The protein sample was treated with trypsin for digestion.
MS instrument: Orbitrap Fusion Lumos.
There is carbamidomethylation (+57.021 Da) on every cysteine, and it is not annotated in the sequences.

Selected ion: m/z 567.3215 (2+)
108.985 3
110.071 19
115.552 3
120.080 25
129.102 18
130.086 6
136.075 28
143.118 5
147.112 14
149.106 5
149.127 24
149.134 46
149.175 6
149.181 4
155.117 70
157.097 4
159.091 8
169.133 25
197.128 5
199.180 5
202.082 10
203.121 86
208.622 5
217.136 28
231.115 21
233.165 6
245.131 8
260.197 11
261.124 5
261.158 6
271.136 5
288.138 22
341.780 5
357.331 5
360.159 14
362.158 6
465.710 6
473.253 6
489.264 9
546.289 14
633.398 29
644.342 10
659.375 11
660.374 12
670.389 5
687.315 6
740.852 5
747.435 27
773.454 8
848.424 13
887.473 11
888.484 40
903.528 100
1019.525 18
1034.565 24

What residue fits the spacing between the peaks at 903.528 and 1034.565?
With a residue mass of 131.040, methionine (M) matches the gap of 131.037.

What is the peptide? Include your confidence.
VMGVNPYILK
Chance of being right: 99%

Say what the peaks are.
147.112 -> y1 | 260.197 -> y2 | 633.398 -> y5 | 747.435 -> y6 | 903.528 -> y8 | 1034.565 -> y9 | 231.115 -> b2 | 288.138 -> b3 | 129.102 -> y1-H2O | 130.086 -> y1-NH3 | 203.121 -> a2 | 136.075 -> Imm-Y
Another precursor seems to contribute: IMDLLGDQVK/2 at m/z 566.31, with 245.131 -> b2 | 360.159 -> b3 | 489.264 -> y4 | 546.289 -> y5 | 659.375 -> y6